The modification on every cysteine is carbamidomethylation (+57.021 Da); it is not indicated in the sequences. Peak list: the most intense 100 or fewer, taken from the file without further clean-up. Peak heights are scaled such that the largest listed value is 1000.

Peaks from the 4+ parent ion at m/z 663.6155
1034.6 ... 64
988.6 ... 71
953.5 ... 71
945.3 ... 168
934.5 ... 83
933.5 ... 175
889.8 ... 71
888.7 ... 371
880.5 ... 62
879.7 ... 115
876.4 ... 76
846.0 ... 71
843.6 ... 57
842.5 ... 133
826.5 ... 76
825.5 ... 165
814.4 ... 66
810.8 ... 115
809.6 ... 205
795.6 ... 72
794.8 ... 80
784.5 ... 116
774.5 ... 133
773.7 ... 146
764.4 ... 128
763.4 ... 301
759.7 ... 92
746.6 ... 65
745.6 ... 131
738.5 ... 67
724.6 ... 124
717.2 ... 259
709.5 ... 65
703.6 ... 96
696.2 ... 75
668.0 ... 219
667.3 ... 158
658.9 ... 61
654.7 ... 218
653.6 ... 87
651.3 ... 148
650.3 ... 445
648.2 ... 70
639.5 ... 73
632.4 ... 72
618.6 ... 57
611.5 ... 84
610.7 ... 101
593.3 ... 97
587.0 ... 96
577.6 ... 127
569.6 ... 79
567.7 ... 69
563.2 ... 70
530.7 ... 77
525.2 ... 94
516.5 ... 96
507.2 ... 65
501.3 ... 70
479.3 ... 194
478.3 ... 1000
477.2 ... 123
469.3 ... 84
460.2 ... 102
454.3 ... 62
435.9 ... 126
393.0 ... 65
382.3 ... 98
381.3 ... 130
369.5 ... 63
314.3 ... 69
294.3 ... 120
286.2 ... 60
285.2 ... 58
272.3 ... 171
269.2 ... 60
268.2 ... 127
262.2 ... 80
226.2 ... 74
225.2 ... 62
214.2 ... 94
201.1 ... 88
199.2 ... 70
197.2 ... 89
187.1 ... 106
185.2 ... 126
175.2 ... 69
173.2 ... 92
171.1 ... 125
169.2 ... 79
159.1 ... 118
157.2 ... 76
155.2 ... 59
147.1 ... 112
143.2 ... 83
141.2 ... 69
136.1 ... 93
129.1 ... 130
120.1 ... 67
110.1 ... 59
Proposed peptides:
- RFQQAGHKPVALVGGATGLIGDPSFK | 98%
Elemental formula: C120H191N35O33 | Monoisotopic mass: 2650.4344 Da | Mass error: -0.5 ppm | Share of listed intensity explained: 45% | Cleavages seen: 14 of 25 | Order taken from the database: R1-H7, P9-V13, G15-A16
Peaks accounted for:
* 110.1 = H immonium
* 120.1 = F immonium
* 129.1 = a1 or y1-H2O
* 147.1 = y1
* 286.2 = b2-H2O
* 294.3 = y2
* 381.3 = y3
* 460.2 = y4-H2O
* 478.3 = y4
* 479.3 = y4 13C
* 593.3 = y5
* 610.7 = y13(2+) or b11(2+)
* 632.4 = y6-H2O
* 650.3 = y6
* 651.3 = y6 13C
* 717.2 = b13(2+)
* 745.6 = b14(2+)
* 763.4 = y7
* 764.4 = y7 13C
* 809.6 = b16(2+)
* 825.5 = b7
* 826.5 = b7 13C
* 876.4 = y8
* 879.7 = b18-H2O(2+)
* 888.7 = b18(2+)
* 933.5 = y9
* 934.5 = y9 13C
* 945.3 = b19(2+)
* 953.5 = b8
* 1034.6 = y10

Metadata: Sample details: organism: Salmonella enterica serovar Typhimurium; material: cells; medium: M9CA medium with glucose. Digestion: trypsin. Mass spectrometer: Orbitrap Fusion Lumos. MS2 resolution: low (0.5 m/z tolerance).